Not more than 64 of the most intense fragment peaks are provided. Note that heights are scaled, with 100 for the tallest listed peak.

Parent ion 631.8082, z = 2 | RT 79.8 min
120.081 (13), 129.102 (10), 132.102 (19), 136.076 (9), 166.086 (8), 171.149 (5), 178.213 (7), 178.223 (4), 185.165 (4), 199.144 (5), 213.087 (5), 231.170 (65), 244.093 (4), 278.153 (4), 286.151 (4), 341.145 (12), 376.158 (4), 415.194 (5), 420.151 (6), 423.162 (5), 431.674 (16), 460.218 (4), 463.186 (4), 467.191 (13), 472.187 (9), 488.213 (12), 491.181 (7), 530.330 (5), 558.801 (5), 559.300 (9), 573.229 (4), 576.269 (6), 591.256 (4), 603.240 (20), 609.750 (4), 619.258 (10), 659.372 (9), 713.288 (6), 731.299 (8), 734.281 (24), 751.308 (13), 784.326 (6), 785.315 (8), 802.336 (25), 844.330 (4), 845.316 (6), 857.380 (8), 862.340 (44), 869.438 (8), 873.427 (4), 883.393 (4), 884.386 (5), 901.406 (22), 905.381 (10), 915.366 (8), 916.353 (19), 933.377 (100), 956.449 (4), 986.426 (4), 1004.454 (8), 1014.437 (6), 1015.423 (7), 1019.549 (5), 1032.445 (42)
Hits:
1. MPDQFDQAVVL: fairly confident, 95%
Error: +0.5 ppm | Explained intensity: 63% | Backbone bonds with an ion: 7 of 10 | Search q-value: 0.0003 | Organism: Homo sapiens
Identified fragments:
132.102	y(1)
231.170	y(2)
472.187	b(4)
619.258	b(5)
734.281	b(6)
862.340	b(7)
933.377	b(8)
1032.445	b(9)
844.330	b(7)-H2O
845.316	b(7)-NH3
915.366	b(8)-H2O
916.353	b(8)-NH3
1014.437	b(9)-H2O
1015.423	b(9)-NH3
591.256	a(5)
905.381	a(8)
1004.454	a(9)
171.149	internal-VV-CO
199.144	internal-VV
213.087	internal-PD
244.093	internal-DQ
341.145	internal-PDQ
488.213	internal-PDQF
603.240	internal-PDQFD
731.299	internal-PDQFDQ
120.081	imm. F

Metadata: Species of origin: Homo sapiens. Sample details: extract: HLA-I bound peptides (immunoprecipitation). No protease step here; the peptides were measured undigested. Note that the data were acquired on Orbitrap Fusion Lumos with HCD fragmentation.